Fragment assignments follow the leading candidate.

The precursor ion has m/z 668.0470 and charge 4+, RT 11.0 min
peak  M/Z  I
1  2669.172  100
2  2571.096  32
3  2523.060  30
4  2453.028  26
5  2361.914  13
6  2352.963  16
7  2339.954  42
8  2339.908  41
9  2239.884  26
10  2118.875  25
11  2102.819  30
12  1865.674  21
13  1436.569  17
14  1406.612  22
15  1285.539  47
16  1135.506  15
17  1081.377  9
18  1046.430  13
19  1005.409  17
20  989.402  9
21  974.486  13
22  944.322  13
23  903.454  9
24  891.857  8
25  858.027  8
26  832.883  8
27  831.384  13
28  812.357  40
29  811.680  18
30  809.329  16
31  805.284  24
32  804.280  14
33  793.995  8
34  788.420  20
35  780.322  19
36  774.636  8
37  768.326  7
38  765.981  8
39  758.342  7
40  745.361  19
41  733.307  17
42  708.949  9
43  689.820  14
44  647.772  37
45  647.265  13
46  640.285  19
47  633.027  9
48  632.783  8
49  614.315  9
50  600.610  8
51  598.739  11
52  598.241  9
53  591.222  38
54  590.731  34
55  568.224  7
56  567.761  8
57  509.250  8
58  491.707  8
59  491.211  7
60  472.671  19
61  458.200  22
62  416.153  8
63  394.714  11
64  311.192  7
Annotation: 788.42 (y7), 394.71 (y7++), 903.45 (y8 +D), 974.49 (y9 +A), 567.76 (y10++ +C[Carbamidomethyl]), 745.36 (y13++ +LLE), 831.38 (y15++ +GD), 2118.88 (y18 +C[Carbamidomethyl]C[Carbamidomethyl]H), 590.73 (b9++), 647.27 (b10++ +L), 1406.61 (b11 +L), 768.33 (b12++ +E), 780.32 (b19+++), 2523.06 (b21 +LA), 2669.17 (parent)
Suggested sequence: [Carbamidomethyl]-VHKEC[Carbamidomethyl]C[Carbamidomethyl]HGDLLEC[Carbamidomethyl]ADDRADLAK, 15%; or VH[Carbamidomethyl]KEC[Carbamidomethyl]C[Carbamidomethyl]HGDLLEC[Carbamidomethyl]ADDRADLAK, 15%; or VHKEC[Carbamidomethyl]C[Carbamidomethyl]H[Carbamidomethyl]GDLLEC[Carbamidomethyl]ADDRADLAK, 15%; or VHKE[Carbamidomethyl]C[Carbamidomethyl]C[Carbamidomethyl]HGDLLEC[Carbamidomethyl]ADDRADLAK, 10%; or none of these, 45%

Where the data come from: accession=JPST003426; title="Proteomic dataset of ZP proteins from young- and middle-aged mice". The sample was prepared from Mus musculus. Experimental condition: material: zona pellucida from MII oocytes. Peptides were generated by digestion with trypsin.